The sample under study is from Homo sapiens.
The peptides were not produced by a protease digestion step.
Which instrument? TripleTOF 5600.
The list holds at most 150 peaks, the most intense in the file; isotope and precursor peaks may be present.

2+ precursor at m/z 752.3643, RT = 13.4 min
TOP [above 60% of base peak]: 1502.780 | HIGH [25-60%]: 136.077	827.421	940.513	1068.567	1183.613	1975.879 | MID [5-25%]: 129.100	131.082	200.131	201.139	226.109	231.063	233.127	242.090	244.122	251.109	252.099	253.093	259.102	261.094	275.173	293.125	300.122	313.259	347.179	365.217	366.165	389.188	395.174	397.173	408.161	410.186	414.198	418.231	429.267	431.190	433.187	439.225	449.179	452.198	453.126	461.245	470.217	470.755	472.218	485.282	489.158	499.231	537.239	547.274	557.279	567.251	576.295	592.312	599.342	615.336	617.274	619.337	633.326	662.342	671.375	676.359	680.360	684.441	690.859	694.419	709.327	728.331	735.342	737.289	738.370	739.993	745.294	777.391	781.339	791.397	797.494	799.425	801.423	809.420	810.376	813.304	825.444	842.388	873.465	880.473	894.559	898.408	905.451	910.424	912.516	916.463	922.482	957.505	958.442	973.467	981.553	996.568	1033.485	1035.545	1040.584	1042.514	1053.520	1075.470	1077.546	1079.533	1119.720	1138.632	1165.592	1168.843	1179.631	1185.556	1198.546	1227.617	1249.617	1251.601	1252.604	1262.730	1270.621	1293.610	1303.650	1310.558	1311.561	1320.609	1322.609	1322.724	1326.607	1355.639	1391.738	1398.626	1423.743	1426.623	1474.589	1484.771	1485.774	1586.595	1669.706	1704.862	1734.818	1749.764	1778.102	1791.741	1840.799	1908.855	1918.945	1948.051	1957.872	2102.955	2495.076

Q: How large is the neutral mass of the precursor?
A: In daltons, 1502.714, from (m/z − 1.00728) × 2.

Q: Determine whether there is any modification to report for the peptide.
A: Nope.

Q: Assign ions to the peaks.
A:
ion	m/z
y(11)	1251.601
b(2) +DH	253.093
b(3) +L	366.165
b(6) +RAS	680.360
b(7) +F	827.421
b(7)²⁺	414.198
b(8) +L	940.513
b(8)²⁺	470.755
b(9) +Q	1068.567
b(10) +D	1183.613
b(10)²⁺	592.312
b(11) +S	1270.621
b(12) +Q	1398.626
b(5)-NH3	576.295
b(6)-H2O	662.342
b(7)-H2O	809.420
b(7)-NH3	810.376
b(8)-H2O	922.482
b(10)-H2O	1165.592
b(12)-H2O²⁺	690.859
a(7)	799.425
a(8)	912.516
y(11)+i	1252.604

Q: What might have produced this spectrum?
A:
1. DHLRASFLQDSQS | 99%